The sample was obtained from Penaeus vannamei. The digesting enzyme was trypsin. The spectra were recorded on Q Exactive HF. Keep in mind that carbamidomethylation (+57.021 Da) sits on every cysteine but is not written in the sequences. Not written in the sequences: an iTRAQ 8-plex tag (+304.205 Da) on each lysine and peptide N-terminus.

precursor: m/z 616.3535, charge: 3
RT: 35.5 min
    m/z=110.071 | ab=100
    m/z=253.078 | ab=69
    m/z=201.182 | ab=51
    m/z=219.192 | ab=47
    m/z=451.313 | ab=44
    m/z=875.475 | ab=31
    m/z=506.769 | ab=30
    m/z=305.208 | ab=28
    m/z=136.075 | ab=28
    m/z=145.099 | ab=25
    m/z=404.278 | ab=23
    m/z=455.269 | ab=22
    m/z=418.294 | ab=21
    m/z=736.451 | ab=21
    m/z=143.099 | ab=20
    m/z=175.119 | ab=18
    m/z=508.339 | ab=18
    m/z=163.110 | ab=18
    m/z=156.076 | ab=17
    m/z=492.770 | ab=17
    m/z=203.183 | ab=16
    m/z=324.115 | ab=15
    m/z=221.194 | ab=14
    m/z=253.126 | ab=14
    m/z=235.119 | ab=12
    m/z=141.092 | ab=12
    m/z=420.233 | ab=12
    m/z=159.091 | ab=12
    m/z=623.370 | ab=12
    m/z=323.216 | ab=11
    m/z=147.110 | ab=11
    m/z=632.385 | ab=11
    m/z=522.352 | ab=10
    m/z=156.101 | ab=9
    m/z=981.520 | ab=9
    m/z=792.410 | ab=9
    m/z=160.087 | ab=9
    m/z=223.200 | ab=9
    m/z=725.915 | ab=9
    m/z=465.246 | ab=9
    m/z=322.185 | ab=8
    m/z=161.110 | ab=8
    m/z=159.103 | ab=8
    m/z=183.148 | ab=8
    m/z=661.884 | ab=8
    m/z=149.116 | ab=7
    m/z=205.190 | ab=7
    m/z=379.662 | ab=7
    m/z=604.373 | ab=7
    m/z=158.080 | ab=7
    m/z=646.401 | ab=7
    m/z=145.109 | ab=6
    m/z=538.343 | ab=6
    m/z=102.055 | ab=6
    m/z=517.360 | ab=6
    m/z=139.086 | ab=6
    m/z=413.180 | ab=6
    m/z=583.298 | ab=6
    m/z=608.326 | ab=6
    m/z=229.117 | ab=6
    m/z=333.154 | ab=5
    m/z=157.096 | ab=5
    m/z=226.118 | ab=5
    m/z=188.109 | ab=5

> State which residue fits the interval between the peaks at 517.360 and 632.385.
The difference is 115.025, which corresponds to asparagine (N) with deamidation, residue mass 115.027.

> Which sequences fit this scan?
VIN(deam)AGDHVIN(deam)GK
Match confidence: near certain

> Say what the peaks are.
immonium H: 110.071
y1: 451.313
b6: 875.475
b7++: 506.769
cleaved tag: 305.208
b1: 404.278
y4: 736.451
y2: 508.339
y3: 623.370
b3: 632.385
int. DHVI: 465.246
b2: 517.360
y9++: 608.326

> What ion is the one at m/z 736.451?
The peak at m/z 736.451 is assigned to y4, which represents the last 4 residues (INGK), charge 1+.

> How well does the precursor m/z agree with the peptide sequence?
Expected m/z 616.3543; deviation -1.3 ppm.

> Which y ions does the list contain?
y1, y2, y3, y4 and y9.